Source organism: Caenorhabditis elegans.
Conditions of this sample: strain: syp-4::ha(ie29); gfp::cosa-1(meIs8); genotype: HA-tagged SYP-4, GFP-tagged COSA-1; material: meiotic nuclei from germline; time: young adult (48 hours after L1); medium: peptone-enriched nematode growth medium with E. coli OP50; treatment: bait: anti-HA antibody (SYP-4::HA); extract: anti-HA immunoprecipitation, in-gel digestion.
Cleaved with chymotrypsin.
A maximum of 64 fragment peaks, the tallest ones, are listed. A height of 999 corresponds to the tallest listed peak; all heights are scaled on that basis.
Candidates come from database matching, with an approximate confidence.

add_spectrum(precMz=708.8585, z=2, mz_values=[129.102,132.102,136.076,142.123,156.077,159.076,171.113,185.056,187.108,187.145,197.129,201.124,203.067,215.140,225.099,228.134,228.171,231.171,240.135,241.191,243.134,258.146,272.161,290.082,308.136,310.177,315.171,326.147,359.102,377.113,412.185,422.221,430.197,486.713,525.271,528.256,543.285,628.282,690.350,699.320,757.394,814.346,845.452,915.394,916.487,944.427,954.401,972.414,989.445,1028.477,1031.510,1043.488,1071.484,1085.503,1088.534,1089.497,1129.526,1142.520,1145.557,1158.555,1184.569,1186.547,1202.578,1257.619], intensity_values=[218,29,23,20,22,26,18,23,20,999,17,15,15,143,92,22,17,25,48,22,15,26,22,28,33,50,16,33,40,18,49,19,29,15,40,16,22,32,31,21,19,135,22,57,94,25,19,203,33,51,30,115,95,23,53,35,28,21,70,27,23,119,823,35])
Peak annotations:
y1 +L 132.102
y2 +V 231.171
y8 845.452
y9 +A 916.487
y10 +D 1031.510
y11 +G 1088.534
y12 +G 1145.557
y13 +G 1202.578
b2 +TI 215.140
b3 +G 272.161
b11 1028.477
b12 +T 1129.526
b13 +G 1186.547
y13-18 1184.569
b2-18 197.129
a2 187.145
a13 1158.555
internal TG 159.076
internal IG 171.113
internal IGG 228.134
internal TGV-18 240.135
internal TGV 258.146
Candidates, best first:
- TIGGGDANRADTGVL [near certain, 99%]
Error: +1.4 ppm; Intensity explained: 60%; Backbone bonds with an ion: 10 of 14; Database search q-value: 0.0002; From protein: NADH dehydrogenase [ubiquinone] 1 alpha subcomplex assembly factor 3 (nuaf-3, Q93931); Residues: 24-38; Protein's organism: Caenorhabditis elegans